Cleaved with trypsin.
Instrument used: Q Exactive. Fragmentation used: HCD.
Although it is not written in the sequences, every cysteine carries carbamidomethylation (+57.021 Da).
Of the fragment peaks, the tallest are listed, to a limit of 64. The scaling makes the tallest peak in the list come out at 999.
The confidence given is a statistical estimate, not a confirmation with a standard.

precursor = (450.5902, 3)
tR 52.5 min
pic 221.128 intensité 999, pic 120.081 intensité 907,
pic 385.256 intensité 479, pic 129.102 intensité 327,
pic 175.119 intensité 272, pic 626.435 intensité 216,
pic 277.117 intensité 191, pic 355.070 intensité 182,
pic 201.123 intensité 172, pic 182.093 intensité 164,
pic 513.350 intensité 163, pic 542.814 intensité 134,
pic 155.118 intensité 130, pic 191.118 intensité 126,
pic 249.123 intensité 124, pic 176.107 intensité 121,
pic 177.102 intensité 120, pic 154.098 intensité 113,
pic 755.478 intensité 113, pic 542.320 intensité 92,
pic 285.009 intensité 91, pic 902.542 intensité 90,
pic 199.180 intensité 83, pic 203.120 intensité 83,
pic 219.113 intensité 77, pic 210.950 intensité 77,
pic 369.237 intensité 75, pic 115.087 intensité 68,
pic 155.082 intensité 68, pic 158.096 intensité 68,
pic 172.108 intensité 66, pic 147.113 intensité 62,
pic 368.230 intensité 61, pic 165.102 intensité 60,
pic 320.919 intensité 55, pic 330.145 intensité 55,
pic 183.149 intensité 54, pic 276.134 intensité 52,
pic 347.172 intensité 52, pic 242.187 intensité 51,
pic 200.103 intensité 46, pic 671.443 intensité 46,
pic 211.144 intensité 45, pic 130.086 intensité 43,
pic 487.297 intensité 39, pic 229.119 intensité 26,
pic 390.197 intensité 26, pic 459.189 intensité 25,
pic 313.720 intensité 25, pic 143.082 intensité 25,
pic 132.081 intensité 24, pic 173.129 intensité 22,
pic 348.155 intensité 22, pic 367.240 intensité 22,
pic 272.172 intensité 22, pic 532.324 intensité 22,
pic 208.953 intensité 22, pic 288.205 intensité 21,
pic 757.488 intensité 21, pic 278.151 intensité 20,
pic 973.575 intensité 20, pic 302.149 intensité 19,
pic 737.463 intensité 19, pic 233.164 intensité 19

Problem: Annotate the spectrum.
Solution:
120.08,immonium F
172.11,internal-QA-CO
175.12,y1
183.15,internal-PL-CO
191.12,internal-AF-CO
200.10,internal-QA
211.14,internal-PL
219.11,internal-AF
221.13,a2
242.19,internal-LK
249.12,b2
276.13,internal-FQ
277.12,internal-FE
288.21,y2
313.72,y5^2
330.15,internal-AFE-H2O
347.17,internal-FQA
348.16,internal-AFE
368.23,y3-NH3
369.24,y6-H2O^2
385.26,y3
487.30,y8^2
513.35,y4
542.32,y9-H2O^2
542.81,y9-NH3^2
626.44,y5
737.46,y6-H2O
755.48,y6
902.54,y7
973.58,y8

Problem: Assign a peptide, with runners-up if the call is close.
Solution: TFQAFELKPLR 0.99

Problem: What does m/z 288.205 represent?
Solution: The signal at m/z 288.205 is annotated y2: the last 2 residues (LR), charge 1+.

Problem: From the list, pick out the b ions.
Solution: b2.

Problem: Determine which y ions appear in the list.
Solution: y1, y2, y3, y4, y5, y6, y7 and y8.